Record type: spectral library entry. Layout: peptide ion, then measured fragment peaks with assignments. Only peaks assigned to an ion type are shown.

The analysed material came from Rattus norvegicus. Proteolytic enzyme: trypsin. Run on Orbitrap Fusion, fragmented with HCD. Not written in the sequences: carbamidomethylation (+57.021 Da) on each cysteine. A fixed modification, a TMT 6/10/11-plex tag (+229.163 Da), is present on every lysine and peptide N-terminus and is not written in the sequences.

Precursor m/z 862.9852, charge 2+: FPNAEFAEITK
120.081	11	F immonium
230.170	100	tag ion
283.140	8	internal PNA
349.244	19	a1
376.276	31	y1
377.239	21	b1
412.183	7	internal PNAE
477.323	14	y2
588.333	4	b3
590.407	7	y3
631.377	3	a4
659.369	3	b4
719.450	7	y4
760.416	6	a5
788.414	7	b5
790.486	5	y5
935.486	6	b6
937.553	4	y6
1006.520	3	b7
1066.599	3	y7
1135.561	6	b8
1348.728	9	y10
Confidence: 0.99

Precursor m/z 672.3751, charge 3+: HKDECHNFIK
230.170	100	tag ion
367.230	3	b1
376.276	15	y1
399.175	3	internal HNF
420.261	20	b3(2+)
484.784	4	b4(2+)
489.360	8	y2
564.795	4	b5(2+)
633.326	4	b6(2+)
636.429	8	y3
666.699	3	p-NH3(3+)
750.473	8	y4
839.513	5	b3
Confidence: 0.99

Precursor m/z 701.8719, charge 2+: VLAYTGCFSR
120.081	16	F immonium
133.043	8	C(cam) immonium
136.076	13	Y immonium
158.092	9	y1-NH3
175.119	23	y1
207.113	5	internal AY-CO
218.059	3	internal GC
230.170	100	tag ion
235.108	4	internal AY
245.124	8	y2-NH3
262.151	5	y2
265.118	3	internal YT
280.111	7	internal CF-CO
301.244	30	a1
308.107	3	internal CF
319.107	4	internal TGC
329.239	37	b1
365.128	2	internal GCF
392.193	8	y3-NH3
409.220	4	y3
414.328	4	a2
442.323	22	b2
485.365	3	a3
513.360	30	b3
552.224	3	y4-NH3
609.244	3	y5-NH3
626.271	6	y5
648.429	4	a4
676.423	18	b4
710.292	3	y6-NH3
727.319	7	y6
777.471	8	b5
816.481	3	b6-H2O
834.492	9	b6
890.381	9	y7
961.418	16	y8
966.527	9	a7
994.523	6	b7
1074.502	25	y9
Confidence: 0.99

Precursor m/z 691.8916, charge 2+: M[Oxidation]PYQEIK
136.075	4	Y immonium
230.170	100	tag ion
376.276	40	y1
377.206	11	b1
389.182	12	internal PYQ
410.261	3	b2-CH4SO
489.360	24	y2
518.225	13	internal PYQE
573.324	7	b3-CH4SO
600.393	5	y3-H2O
618.403	15	y3
659.893	66	p-CH4SO(2+)
701.383	7	b4-CH4SO
729.436	7	y4-NH3
746.462	11	y4
830.425	16	b5-CH4SO
909.525	8	y5
943.509	6	b6-CH4SO
1006.578	43	y6
Confidence: 0.99